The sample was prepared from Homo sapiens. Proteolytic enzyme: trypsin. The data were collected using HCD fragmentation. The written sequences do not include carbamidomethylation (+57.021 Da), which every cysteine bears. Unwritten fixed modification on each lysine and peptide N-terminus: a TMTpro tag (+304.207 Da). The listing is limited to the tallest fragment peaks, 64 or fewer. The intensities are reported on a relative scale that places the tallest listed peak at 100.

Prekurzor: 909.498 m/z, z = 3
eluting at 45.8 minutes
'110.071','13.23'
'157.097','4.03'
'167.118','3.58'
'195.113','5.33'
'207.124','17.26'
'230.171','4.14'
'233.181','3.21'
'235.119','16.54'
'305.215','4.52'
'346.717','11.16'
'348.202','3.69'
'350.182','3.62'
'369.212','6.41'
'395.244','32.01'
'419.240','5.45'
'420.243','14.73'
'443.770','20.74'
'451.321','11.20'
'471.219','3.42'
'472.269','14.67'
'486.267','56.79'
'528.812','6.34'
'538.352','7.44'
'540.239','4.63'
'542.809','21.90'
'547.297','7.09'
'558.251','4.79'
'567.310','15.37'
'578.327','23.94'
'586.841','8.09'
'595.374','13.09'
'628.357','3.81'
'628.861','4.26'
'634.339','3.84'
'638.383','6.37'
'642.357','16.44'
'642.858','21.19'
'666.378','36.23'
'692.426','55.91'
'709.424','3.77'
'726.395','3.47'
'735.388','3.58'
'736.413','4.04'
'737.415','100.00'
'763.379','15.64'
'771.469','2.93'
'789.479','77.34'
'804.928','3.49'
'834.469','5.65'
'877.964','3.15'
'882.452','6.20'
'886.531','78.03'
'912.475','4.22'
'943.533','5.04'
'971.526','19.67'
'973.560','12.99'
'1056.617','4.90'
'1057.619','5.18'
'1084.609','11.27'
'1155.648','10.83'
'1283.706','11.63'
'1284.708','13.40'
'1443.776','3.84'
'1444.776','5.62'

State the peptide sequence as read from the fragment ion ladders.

Taking the precursor at m/z 909.498 with its charge of 3+, we get a neutral mass of 2725.472 Da.

Series: y; read from: C-terminus; start: water plus a proton (19.018):
y1 451.321: +432.303 = K(+304.21)
y2 538.352: +87.031 = S
y3 595.374: +57.022 = G
y4 692.426: +97.052 = P
y5 789.479: +97.053 = P
y6 886.531: +97.052 = P
y7 973.560: +87.029 = S
y ion 1443.776: +470.216 = a gap (residues unknown)
Taking the last y ion from MH+ leaves 1282.70 = a gap (residues unknown)

b fragments, read from the N-terminus, starting with one proton (1.007):
b1 420.243: +419.236 = D with the terminal +304.21
b2 567.310: +147.067 = F
b3 666.378: +99.068 = V
b4 737.415: +71.037 = A
b5 834.469: +97.054 = P
b6 971.526: +137.057 = H
b7 1084.609: +113.083 = L/I
b8 1155.648: +71.039 = A
b9 1283.706: +128.058 = Q

Together the steps give DFVAPHLAQ<gap 470.216>SPPPGSK, with each open stretch written as its mass. I and L are not distinguished.

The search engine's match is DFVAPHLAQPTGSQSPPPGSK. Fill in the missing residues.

Gap 470.216 -> PTGSQ (470.213)
Its calculated mass is 2725.468 Da, and the precursor gives 2725.472.

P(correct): 99%
Identified fragments:
ion	m/z
b4	737.42
y6	886.53
y5	789.48
b6++	486.27
y4	692.43
b3	666.38
y5++	395.24
b8++	578.33
b7++	542.81
b9++ M+1	642.86
y6++	443.77
b6	971.53
int. PH-CO	207.12
int. PH	235.12
b9++	642.36
b2	567.31
b1	420.24
b9 M+1	1284.71
imm(H)	110.07
y3	595.37
y7	973.56
b9	1283.71
b7	1084.61
y1	451.32
y4++	346.72
b8	1155.65
y2	538.35
int. PHLAQ	547.30
a3	638.38
b5	834.47
y12 M+1	1444.78
int. APHL	419.24
int. PP	195.11
a7 M+1	1057.62
a6	943.53
a7	1056.62
int. PTGSQS	558.25
intact tag	305.22
b15-NH3++	912.48
y12	1443.78
a4	709.42
int. PHL	348.20
int. PP-CO	167.12
b13-NH3++	804.93
int. PTGSQ	471.22
y5-H2O	771.47